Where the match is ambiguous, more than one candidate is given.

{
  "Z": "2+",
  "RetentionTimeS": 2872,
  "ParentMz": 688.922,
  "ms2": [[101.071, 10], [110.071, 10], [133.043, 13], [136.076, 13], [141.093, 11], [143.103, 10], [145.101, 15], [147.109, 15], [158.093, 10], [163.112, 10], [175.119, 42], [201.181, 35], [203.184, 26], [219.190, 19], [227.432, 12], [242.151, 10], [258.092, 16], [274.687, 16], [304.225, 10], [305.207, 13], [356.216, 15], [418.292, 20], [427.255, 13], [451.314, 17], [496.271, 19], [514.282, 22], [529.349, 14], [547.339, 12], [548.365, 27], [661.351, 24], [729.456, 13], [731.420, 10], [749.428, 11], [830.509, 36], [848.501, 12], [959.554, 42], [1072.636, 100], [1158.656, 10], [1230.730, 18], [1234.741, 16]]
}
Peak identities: 175.12 y1, 529.35 y4, 729.46 y6, 830.51 y7, 959.55 y8, 418.29 b1, 547.34 b2, 749.43 b4, 848.50 b5, 158.09 y1-NH3, 731.42 b4-H2O, 1072.64 b7-NH3, 242.15 internal-LQ, 101.07 imm(Q)
Plausible peptides:
* (+304.21)-LETTVLQLR: secure, 99%
Formula: C54[13C]7H109N16[15N]O18
Intensity explained: 45%

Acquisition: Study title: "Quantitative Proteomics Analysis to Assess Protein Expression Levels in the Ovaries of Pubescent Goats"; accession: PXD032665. Taxon: Capra hircus. Conditions of this sample: strain: Anhui white goat; material: ovary; itraq mix: prepubertal and pubertal ovaries. Digestion enzyme: trypsin. For these measurements the instrument was Q Exactive HF.